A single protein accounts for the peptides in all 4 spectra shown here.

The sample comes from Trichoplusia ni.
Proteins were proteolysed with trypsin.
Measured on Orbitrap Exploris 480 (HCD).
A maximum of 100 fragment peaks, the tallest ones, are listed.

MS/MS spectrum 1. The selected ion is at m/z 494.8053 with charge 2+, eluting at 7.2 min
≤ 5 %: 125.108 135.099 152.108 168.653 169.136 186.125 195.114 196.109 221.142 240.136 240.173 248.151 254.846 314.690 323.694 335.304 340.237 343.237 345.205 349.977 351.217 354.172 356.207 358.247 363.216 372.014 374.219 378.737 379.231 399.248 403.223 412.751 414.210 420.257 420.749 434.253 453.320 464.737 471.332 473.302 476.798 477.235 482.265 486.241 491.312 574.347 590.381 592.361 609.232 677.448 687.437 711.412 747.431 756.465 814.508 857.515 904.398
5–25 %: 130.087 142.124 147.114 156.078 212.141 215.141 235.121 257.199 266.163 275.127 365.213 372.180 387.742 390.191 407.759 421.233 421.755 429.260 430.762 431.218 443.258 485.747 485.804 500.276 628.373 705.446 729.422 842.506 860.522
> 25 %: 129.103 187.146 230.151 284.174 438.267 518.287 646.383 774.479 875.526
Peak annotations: 147.114 -> y(1), 284.174 -> y(2), 421.233 -> y(3), 518.287 -> y(4), 646.383 -> y(5), 323.694 -> y(5)++, 774.479 -> y(6), 387.742 -> y(6)++, 875.526 -> y(7), 438.267 -> y(7)++, 215.141 -> b(2), 343.237 -> b(3), 471.332 -> b(4), 705.446 -> b(6), 842.506 -> b(7), 421.755 -> b(7)++, 129.103 -> y(1)-H2O, 130.087 -> y(1)-NH3, 266.163 -> y(2)-H2O, 403.223 -> y(3)-H2O, 500.276 -> y(4)-H2O, 379.231 -> y(6)-NH3++, 857.515 -> y(7)-H2O, 429.260 -> y(7)-H2O++, 453.320 -> b(4)-H2O, 687.437 -> b(6)-H2O, 412.751 -> b(7)-H2O++, 187.146 -> a(2), 677.448 -> a(6), 814.508 -> a(7), 485.804 -> parent-H2O++, 212.141 -> TK-H2O internal, 230.151 -> TK internal, 235.121 -> PH internal, 257.199 -> KK internal, 275.127 -> HH internal, 340.237 -> TKK-H2O internal, 358.247 -> TKK internal, 363.216 -> KPH internal, 372.180 -> PHH internal, 491.312 -> KKPH internal
Proposed sequence: ITKKPHHK
Match confidence: 99%

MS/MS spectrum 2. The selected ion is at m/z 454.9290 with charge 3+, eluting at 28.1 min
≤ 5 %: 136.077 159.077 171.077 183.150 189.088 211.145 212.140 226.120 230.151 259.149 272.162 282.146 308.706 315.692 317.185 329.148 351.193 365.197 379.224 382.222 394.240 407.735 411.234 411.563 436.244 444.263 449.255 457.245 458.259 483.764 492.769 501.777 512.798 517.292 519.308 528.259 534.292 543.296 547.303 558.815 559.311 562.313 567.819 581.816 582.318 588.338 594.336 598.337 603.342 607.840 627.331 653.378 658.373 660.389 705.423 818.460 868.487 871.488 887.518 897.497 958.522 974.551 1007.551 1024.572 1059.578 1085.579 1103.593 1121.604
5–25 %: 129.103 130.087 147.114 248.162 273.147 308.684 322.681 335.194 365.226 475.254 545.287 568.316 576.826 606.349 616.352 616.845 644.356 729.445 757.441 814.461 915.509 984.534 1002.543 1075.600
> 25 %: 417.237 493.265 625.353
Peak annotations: 147.114 -> y(1), 248.162 -> y(2), 335.194 -> y(3), 436.244 -> y(4), 493.265 -> y(5), 606.349 -> y(6), 705.423 -> y(7), 868.487 -> y(8), 512.798 -> y(9)++, 576.826 -> y(10)++, 625.353 -> y(11)++, 417.237 -> y(11)+++, 211.145 -> b(2), 658.373 -> b(5), 757.441 -> b(6), 379.224 -> b(6)++, 129.103 -> y(1)-H2O, 130.087 -> y(1)-NH3, 230.151 -> y(2)-H2O, 317.185 -> y(3)-H2O, 475.254 -> y(5)-H2O, 588.338 -> y(6)-H2O, 1007.551 -> y(9)-NH3, 567.819 -> y(10)-H2O++, 568.316 -> y(10)-NH3++, 616.352 -> y(11)-H2O++, 616.845 -> y(11)-NH3++, 183.150 -> a(2), 729.445 -> a(6), 449.255 -> parent-NH3+++, 159.077 -> GT internal, 171.077 -> TS-H2O internal, 189.088 -> TS internal, 226.120 -> PQ internal, 272.162 -> IGT internal, 382.222 -> PQR internal, 545.287 -> PQRY internal, 547.303 -> QRYV internal, 644.356 -> PQRYV internal, 136.077 -> Imm-Y
Proposed sequence: IPQRYVIGTSTK
Match confidence: 99%

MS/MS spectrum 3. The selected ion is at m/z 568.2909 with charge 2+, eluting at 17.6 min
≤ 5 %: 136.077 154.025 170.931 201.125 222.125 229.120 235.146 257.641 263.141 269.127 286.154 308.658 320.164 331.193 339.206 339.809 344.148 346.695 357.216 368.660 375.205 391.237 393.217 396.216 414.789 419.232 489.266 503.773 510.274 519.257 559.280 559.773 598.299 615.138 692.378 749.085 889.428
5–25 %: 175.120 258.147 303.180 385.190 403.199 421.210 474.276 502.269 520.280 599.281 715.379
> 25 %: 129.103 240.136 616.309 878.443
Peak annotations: 175.120 -> y(1), 303.180 -> y(2), 519.257 -> y(4), 616.309 -> y(5), 308.658 -> y(5)++, 715.379 -> y(6), 878.443 -> y(7), 503.773 -> y(8)++, 258.147 -> b(2), 421.210 -> b(3), 520.280 -> b(4), 286.154 -> y(2)-NH3, 598.299 -> y(5)-H2O, 599.281 -> y(5)-NH3, 240.136 -> b(2)-H2O, 403.199 -> b(3)-H2O, 502.269 -> b(4)-H2O, 393.217 -> a(3), 235.146 -> YV-CO internal, 263.141 -> YV internal, 391.237 -> KYV internal, 136.077 -> Imm-Y
Proposed sequence: EKYVPSEQR
Match confidence: 99%

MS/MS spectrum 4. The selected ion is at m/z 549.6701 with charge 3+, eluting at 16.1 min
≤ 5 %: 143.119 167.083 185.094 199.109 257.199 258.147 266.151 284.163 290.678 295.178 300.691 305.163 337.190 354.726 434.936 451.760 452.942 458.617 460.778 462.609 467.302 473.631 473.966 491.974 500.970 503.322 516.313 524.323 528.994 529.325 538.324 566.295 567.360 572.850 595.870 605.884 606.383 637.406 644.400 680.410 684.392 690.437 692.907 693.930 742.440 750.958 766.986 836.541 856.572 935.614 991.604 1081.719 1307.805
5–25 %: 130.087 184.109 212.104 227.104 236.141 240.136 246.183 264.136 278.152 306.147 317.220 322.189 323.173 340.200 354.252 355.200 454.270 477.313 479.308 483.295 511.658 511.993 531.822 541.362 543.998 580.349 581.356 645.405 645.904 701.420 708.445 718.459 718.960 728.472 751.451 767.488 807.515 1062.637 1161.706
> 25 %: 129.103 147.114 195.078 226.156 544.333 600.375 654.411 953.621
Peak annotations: 147.114 -> y(1), 246.183 -> y(2), 317.220 -> y(3), 503.322 -> y(5), 600.375 -> y(6), 300.691 -> y(6)++, 728.472 -> y(7), 856.572 -> y(8), 953.621 -> y(9), 477.313 -> y(9)++, 1081.719 -> y(10), 541.362 -> y(10)++, 605.884 -> y(11)++, 1307.805 -> y(12), 654.411 -> y(12)++, 718.459 -> y(13)++, 479.308 -> y(13)+++, 766.986 -> y(14)++, 511.658 -> y(14)+++, 212.104 -> b(2), 340.200 -> b(3), 566.295 -> b(5), 524.323 -> b(9)++, 572.850 -> b(10)++, 701.420 -> b(13)++, 750.958 -> b(14)++, 129.103 -> y(1)-H2O, 130.087 -> y(1)-NH3, 935.614 -> y(9)-H2O, 645.405 -> y(12)-H2O++, 195.078 -> b(2)-NH3, 322.189 -> b(3)-H2O, 323.173 -> b(3)-NH3, 451.760 -> b(8)-NH3++, 692.907 -> b(13)-NH3++, 742.440 -> b(14)-NH3++, 184.109 -> a(2), 543.998 -> parent-NH3+++, 167.083 -> PS-H2O internal, 185.094 -> PS internal, 199.109 -> PE-CO internal, 226.156 -> PK internal, 227.104 -> PE internal, 240.136 -> EK-H2O internal, 257.199 -> KK internal, 258.147 -> EK internal, 266.151 -> PSV-H2O internal, 284.163 -> PSV internal, 337.190 -> KPE-H2O internal, 354.252 -> KPK internal, 355.200 -> KPE internal, 454.270 -> PSVAV internal, 483.295 -> KPEK internal, 580.349 -> PKPEK internal, 637.406 -> PKKPSV internal, 708.445 -> PEKPKK internal, 511.993 -> y(14)+++ iso1, 544.333 -> parent-NH3+++ iso1, 606.383 -> y(11)++ iso1, 645.904 -> y(12)-H2O++ iso1, 718.960 -> y(13)++ iso1, 767.488 -> y(14)++ iso1
Proposed sequence: NPKPEKPKKPSVAVK
Match confidence: 99%

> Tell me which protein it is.
Large ribosomal subunit protein eL6 (LOC113503104, A0A7E5WJ27).

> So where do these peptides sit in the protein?
NPKPEKPKKPSVAVK (59-73), ITKKPHHK (101-108), IPQRYVIGTSTK (166-177), EKYVPSEQR (219-227).

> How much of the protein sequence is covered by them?
Covered: 44 of 272 residues = 16%.